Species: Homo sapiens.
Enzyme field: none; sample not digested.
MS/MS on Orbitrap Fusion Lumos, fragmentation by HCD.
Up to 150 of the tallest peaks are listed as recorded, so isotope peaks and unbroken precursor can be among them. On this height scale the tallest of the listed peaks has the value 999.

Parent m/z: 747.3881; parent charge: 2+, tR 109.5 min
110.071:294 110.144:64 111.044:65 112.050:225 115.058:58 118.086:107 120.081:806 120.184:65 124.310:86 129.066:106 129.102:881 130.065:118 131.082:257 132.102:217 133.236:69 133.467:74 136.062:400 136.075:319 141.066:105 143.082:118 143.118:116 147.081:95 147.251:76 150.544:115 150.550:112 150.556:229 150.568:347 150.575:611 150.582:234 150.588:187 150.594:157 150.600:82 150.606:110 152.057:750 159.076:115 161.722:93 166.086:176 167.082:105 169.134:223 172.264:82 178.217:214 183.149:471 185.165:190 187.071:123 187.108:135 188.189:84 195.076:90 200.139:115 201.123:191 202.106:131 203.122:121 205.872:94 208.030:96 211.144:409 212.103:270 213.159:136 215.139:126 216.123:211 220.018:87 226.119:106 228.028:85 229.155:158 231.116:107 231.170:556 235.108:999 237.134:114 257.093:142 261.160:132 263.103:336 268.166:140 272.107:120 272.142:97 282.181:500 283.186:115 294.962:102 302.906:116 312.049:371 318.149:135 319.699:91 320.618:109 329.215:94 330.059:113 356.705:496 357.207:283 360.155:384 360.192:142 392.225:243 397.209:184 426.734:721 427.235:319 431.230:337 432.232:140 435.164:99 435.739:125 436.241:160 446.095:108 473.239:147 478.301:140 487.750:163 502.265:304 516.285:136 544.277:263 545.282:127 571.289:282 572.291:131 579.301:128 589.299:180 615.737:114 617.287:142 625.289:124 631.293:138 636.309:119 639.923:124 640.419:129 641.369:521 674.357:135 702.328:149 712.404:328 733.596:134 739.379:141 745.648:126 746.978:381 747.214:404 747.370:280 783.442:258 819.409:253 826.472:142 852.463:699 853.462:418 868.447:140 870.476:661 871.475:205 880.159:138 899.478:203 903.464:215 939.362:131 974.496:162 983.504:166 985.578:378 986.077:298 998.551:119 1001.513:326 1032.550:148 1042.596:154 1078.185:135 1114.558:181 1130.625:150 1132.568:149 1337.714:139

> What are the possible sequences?
- DFPIAPVYAASMVL | 99%

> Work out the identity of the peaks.
- 235.108: a2
- 120.081: immonium F
- 231.170: y2
- 641.369: int PIAPVY
- 282.181: int PIA
- 360.155: b3
- 431.230: y4-18
- 263.103: b2
- 136.075: immonium Y
- 502.265: y5-18
- 544.277: b5
- 132.102: y1
- 903.464: b8
- 1114.558: b11-18
- 589.299: int PVYAAS
- 974.496: b9
- 1132.568: b11
- 473.239: b4
- 360.192: int PVY
- 432.232: y4-18 M+1
- 268.166: int APV
- 478.301: int PIAPV
- 516.285: a5
- 213.159: y2-18
- 318.149: int SMV
- 545.282: b5 M+1
- 283.186: int PIA M+1

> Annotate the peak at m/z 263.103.
The identity of the m/z 263.103 peak is b2: the first 2 residues (DF), charge 1+.

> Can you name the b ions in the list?
b2, b3, b4, b5, b8, b9 and b11.

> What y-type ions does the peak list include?
y1 and y2.

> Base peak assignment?
The ion at m/z 235.108 is a2, corresponding to the first 2 residues (DF), charge 1+, minus CO.